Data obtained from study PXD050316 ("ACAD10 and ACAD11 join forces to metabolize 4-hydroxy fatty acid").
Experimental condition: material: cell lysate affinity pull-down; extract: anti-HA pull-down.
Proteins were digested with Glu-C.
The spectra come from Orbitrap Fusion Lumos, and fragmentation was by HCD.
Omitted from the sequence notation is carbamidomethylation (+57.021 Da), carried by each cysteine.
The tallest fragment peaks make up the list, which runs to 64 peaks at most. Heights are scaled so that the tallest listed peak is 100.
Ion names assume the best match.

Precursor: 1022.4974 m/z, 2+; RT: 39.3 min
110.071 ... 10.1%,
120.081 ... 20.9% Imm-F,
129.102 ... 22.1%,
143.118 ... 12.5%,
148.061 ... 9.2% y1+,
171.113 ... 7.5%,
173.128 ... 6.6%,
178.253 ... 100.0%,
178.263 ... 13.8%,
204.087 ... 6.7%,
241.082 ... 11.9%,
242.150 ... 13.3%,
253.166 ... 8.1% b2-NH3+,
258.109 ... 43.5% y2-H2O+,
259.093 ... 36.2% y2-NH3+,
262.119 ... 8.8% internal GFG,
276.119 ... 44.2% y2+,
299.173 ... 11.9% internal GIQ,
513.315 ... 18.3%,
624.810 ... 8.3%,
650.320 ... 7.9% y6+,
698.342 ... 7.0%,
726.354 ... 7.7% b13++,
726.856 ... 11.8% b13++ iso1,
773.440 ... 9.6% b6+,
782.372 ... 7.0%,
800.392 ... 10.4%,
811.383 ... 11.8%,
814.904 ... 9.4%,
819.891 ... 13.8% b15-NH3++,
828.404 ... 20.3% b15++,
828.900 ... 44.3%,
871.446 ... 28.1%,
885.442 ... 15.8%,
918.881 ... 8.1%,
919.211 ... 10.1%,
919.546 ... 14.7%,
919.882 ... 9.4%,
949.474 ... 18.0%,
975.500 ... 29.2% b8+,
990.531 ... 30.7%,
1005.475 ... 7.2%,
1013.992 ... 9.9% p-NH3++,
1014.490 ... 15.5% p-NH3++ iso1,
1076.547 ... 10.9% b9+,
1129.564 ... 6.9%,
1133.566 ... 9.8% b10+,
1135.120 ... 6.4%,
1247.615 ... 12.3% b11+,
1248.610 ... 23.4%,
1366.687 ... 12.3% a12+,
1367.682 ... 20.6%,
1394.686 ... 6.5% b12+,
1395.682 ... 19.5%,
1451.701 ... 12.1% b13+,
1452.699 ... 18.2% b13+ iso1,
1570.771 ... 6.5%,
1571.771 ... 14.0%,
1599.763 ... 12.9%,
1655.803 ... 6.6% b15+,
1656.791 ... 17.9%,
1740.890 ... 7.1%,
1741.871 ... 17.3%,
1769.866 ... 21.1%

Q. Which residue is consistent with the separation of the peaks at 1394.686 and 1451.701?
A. Subtraction gives 57.015, which matches the residue mass of glycine (G) (57.021).

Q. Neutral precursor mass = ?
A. The neutral mass is 2042.980 Da, from (m/z − 1.00728) × 2.

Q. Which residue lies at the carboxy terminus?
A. Glutamate, symbol E.

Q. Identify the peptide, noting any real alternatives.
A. LRKNNFSDTGNFGFGIQE
Probability: 99%

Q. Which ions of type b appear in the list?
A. b6, b8, b9, b10, b11, b12, b13 and b15.

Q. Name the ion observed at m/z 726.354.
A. m/z 726.354 is identified as b13++, representing the first 13 residues (LRKNNFSDTGNFG), charge 2+.

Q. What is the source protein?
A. Large ribosomal subunit protein uL5 (RPL11, P62913), residues 94 to 111.

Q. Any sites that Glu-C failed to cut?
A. Count: 0.